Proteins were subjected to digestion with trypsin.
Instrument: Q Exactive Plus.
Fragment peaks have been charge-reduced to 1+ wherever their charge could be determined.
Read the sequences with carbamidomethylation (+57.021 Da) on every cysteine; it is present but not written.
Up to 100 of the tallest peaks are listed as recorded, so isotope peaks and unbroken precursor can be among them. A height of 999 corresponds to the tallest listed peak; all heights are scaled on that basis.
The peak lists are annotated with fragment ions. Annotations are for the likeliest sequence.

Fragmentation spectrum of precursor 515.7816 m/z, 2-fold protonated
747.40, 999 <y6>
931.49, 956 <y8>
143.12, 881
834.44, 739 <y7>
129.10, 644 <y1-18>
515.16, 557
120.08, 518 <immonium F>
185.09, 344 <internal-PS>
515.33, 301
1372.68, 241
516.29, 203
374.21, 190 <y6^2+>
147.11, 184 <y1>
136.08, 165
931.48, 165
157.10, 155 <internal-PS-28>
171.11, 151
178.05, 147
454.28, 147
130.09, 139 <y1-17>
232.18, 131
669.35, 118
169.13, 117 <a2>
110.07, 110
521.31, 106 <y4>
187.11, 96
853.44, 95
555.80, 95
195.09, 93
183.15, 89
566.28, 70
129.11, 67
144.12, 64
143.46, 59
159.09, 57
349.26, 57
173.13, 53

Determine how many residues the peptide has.
Number of residues: 9.

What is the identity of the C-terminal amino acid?
Lysine (K).

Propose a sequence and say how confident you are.
VPSPENFIK (confidence 99%)

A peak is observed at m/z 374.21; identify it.
You are looking at y6^2+ at m/z 374.21, which corresponds to the last 6 residues (PENFIK), charge 2+.

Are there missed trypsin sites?
Count: 0.

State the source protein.
Probable malate:quinone oxidoreductase (mqo, A5FGX2), residues 106 to 114.